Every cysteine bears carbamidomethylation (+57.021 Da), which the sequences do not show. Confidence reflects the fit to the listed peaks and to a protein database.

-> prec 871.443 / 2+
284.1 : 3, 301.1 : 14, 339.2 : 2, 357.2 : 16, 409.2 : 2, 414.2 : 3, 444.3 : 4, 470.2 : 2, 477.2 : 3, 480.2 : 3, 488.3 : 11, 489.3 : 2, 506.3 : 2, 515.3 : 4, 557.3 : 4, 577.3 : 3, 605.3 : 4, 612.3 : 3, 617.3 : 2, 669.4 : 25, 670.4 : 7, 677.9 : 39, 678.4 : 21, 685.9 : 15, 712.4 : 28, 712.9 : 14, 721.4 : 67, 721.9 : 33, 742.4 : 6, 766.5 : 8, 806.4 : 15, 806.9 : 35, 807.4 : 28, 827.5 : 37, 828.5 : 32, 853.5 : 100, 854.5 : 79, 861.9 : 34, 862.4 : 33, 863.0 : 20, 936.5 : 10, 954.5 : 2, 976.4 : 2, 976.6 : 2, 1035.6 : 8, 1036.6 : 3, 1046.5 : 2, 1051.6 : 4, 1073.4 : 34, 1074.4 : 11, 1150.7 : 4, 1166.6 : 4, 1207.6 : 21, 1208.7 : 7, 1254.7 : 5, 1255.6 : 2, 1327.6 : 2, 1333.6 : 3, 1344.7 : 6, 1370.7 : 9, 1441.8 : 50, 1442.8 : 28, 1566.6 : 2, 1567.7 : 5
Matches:
1. YHPHGDVAVYDTIVR | 90%
PTMs: none; Calculated mass: 1740.8584 Da; Matched intensity: 38%; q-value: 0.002; Taxon: Acidithiobacillus caldus; Precursor neutral mass: 1740.871 Da; Residues whose order the peaks leave open: Y1-H2, A8-V9, Y10-D11, I13-V14
Peaks accounted for:
488.3,y_4+
766.5,y_6+
936.5,y_8+
1035.6,y_9+
1150.7,y_10+
1207.6,y_11+
1344.7,y_12+
1441.8,y_13+
721.4,y_13++
301.1,b_2+
806.4,b_7+
976.6,b_9+
1254.7,b_11+
678.4,b_12++
1567.7,b_14+
470.2,y_4-H2O+
712.4,y_13-H2O++
284.1,b_2-NH3+
669.4,b_12-H2O++
862.4,p-H2O++
489.3,y_4+ isotope
1036.6,y_9+ isotope
1208.7,y_11+ isotope
1255.6,b_11+ isotope
1442.8,y_13+ isotope

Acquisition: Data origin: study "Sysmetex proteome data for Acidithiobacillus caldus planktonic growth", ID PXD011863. Sample organism: Acidithiobacillus caldus. Conditions of this sample: material: planktonic cells. Enzyme used for proteolysis: trypsin. Spectra were acquired on LTQ Orbitrap Elite. Fragment masses are of low resolution, good to about 0.5 m/z.